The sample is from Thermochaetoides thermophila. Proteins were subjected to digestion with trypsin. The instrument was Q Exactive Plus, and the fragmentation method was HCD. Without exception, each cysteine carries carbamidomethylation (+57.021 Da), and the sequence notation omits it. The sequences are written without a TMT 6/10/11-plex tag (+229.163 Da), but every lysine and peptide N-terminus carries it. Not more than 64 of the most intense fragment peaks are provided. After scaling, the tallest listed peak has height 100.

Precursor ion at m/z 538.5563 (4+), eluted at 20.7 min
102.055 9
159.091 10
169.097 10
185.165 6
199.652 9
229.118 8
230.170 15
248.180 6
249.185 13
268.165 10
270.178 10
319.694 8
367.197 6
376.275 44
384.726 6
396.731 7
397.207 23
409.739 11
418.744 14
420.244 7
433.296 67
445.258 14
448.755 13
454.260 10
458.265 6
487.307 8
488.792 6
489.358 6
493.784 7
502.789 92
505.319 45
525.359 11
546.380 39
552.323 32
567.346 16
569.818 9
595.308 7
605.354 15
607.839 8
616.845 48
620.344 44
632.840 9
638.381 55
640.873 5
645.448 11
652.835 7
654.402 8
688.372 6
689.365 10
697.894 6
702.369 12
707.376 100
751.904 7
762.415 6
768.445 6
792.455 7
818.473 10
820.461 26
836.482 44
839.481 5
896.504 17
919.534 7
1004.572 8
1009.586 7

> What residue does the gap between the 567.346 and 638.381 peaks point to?
Observed difference: 71.035. Matching residue: alanine (A). Residue mass: 71.037.

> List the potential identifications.
HSIAPTPAVEVLSDEK (99%)

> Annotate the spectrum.
102.055 (imm E), 169.097 (int. AP), 229.118 (int. VE), 230.170 (tag ion), 268.165 (int. PAV), 319.694 (b4^2), 367.197 (int. APTP), 376.275 (y1), 397.207 (int. PAVE), 409.739 (b6-H2O^2), 418.744 (b6^2), 454.260 (b2), 458.265 (b7-H2O^2), 487.307 (y2-H2O), 493.784 (b8-H2O^2), 502.789 (b8^2), 505.319 (y2), 552.323 (b9^2), 567.346 (b3), 595.308 (int. PTPAVE), 607.839 (b10-H2O^2), 616.845 (b10^2), 620.344 (y3), 638.381 (b4), 689.365 (y4-H2O), 707.376 (y4), 818.473 (b6-H2O), 820.461 (y5), 836.482 (b6), 919.534 (y6), 1004.572 (b8)

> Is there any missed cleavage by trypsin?
None present.